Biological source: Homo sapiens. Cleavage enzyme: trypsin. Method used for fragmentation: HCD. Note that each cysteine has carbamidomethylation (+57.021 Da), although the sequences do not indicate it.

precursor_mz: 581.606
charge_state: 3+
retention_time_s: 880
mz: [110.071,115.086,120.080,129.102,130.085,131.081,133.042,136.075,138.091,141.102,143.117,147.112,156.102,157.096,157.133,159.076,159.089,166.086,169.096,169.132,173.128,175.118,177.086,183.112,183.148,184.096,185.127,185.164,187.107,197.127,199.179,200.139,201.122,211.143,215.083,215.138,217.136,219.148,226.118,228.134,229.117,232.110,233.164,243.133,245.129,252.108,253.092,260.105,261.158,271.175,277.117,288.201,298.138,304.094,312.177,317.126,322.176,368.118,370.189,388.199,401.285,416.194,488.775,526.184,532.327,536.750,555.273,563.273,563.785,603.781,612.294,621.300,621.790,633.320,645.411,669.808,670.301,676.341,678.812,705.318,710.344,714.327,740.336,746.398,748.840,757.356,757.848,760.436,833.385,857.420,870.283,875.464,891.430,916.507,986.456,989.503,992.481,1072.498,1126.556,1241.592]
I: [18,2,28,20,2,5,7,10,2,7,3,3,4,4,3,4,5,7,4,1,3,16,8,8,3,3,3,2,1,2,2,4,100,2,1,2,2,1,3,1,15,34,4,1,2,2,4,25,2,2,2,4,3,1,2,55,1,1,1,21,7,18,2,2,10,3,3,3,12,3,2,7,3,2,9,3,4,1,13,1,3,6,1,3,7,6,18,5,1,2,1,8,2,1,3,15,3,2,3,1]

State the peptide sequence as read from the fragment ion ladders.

The precursor, m/z 581.606 with charge state 3+, has neutral mass 1741.796 Da.

We read the y series from the C-terminus, starting from water plus a proton (19.018):
y1 175.118: +156.100 = R
y2 288.201: +113.083 = L/I
y3 401.285: +113.084 = L/I
y4 532.327: +131.042 = M
y5 645.411: +113.084 = L/I
y6 760.436: +115.025 = D
y7 875.464: +115.028 = D
y8 989.503: +114.039 = N
y9 1126.556: +137.053 = H
y10 1241.592: +115.036 = D
From the final y ion to the full peptide (MH+): 501.21 = a gap, left open

The steps fix [gap 501.21]DHNDDLMLLR, where a mass stands for residues that they leave open. L = Leu or Ile.

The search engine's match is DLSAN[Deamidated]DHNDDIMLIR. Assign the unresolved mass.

501.21 Da is DLSAN[Deamidated], whose residues add up to 501.207.
Calculated mass 1741.794 Da; observed 1741.796 Da.

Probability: 0.99
Peak assignments: 110.071 is immonium H, 131.081 is int(SA-28), 159.076 is int(SA), 175.118 is y1, 201.122 is a2, 217.136 is int(IM-28), 229.117 is b2, 245.129 is int(IM), 252.108 is int(HN), 253.092 is int(DH), 271.175 is y2-17, 288.201 is y2, 298.138 is b3-18, 368.118 is int(N[Deamidated]DH), 401.285 is y3, 532.327 is y4, 555.273 is y9-17(2+), 563.785 is y9(2+), 612.294 is y10-18(2+), 621.300 is y10(2+), 645.411 is y5, 669.808 is y11-18(2+), 670.301 is y11-17(2+), 678.812 is y11(2+), 705.318 is y12-18(2+), 714.327 is y12(2+), 748.840 is y13-18(2+), 757.848 is y13(2+), 760.436 is y6, 875.464 is y7, 989.503 is y8, 1126.556 is y9, 1241.592 is y10